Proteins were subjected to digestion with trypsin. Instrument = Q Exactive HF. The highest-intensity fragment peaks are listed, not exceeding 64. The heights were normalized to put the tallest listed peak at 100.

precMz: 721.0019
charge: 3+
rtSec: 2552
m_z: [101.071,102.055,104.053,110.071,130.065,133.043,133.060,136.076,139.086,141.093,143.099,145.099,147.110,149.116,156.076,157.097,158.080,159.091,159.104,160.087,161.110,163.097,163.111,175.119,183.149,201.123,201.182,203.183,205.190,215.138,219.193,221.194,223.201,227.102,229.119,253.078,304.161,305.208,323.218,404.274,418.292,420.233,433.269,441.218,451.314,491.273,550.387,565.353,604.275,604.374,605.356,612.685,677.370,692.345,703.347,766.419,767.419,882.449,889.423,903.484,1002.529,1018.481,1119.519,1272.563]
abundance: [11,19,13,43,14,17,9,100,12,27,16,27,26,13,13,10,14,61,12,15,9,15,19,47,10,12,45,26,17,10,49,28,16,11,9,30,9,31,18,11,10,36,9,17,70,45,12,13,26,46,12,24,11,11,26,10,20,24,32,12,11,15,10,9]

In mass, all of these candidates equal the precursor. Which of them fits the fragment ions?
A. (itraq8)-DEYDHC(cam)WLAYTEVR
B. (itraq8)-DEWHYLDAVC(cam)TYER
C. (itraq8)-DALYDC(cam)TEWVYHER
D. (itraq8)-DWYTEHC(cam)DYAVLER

Select C ((itraq8)-DALYDC(cam)TEWVYHER).

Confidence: 0.99
Explained peaks:
102.06 Imm-E
110.07 Imm-H
133.04 Imm-C(cam)
136.08 Imm-Y
159.09 Imm-W
175.12 y1
304.16 y2
305.21 intact tag
420.23 b1
441.22 y3
491.27 b2
604.28 y4
703.35 y5
767.42 b4
882.45 b5
889.42 y6
1018.48 y7
1119.52 y8
1272.56 b8